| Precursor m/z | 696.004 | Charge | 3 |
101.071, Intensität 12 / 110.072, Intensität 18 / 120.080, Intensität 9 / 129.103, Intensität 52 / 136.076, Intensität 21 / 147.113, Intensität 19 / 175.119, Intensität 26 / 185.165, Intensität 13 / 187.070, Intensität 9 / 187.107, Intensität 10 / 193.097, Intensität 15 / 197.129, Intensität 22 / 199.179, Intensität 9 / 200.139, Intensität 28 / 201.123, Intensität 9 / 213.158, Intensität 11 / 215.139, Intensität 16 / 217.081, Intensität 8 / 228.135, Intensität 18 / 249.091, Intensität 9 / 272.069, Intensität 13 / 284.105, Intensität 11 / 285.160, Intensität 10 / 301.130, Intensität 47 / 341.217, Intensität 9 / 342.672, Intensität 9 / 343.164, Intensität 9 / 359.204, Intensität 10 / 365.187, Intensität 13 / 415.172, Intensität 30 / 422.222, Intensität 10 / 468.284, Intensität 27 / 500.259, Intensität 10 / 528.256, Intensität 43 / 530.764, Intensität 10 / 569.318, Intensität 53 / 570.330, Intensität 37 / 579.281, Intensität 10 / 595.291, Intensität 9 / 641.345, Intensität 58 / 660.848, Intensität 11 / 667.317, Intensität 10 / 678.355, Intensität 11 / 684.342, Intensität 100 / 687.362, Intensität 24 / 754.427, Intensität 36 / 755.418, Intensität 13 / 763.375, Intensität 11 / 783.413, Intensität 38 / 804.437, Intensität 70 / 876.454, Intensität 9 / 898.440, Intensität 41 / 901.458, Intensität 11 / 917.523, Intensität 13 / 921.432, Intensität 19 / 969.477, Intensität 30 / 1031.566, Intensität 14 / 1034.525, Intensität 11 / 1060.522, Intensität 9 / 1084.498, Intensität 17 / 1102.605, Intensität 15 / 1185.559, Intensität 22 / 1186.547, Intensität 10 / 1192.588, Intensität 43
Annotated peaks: 110.072 = imm H, 136.076 = imm Y, 175.119 = y1+, 187.070 = DA internal, 200.139 = NI-CO internal, 217.081 = TD internal, 228.135 = NI internal, 249.091 = M[Oxidation]T internal, 285.160 = y5++, 301.130 = b2+, 341.217 = NII internal, 342.672 = y6++, 415.172 = b3+, 500.259 = a4+, 528.256 = b4+, 569.318 = y5+, 641.345 = b5+, 667.317 = y6-NH3+, 684.342 = y6+, 754.427 = b6+, 783.413 = y7+, 898.440 = y8+, 901.458 = b7+, 969.477 = y9+, 1084.498 = y10+, 1185.559 = y11+
Sequences that fit:
1) YHNIIIM[Oxidation]TDADVDGSHIR (confidence 99%)
Mods: oxidation on M7
Source protein: DNA gyrase subunit B (gyrB, Q9KVX3)
Position in protein: 491-508
Taxon: Vibrio cholerae
Stretches of unproven order: Y1-H2, G14-I17
Apparently also in the isolation window: EC[Carbamidomethyl]ANIYAPLANR (2+, m/z 696.34): 804.437 = y7+, 917.523 = y8+, 1031.566 = y9+, 1102.605 = y10+

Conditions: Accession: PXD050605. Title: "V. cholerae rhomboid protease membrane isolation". Organism(s): Vibrio cholerae O1 biovar El Tor str. N16961. The sample: strain: N16961; material: membrane fraction; fraction: gel band 10. The digest was prepared with trypsin. Measurements were performed with Orbitrap Fusion Lumos as the instrument.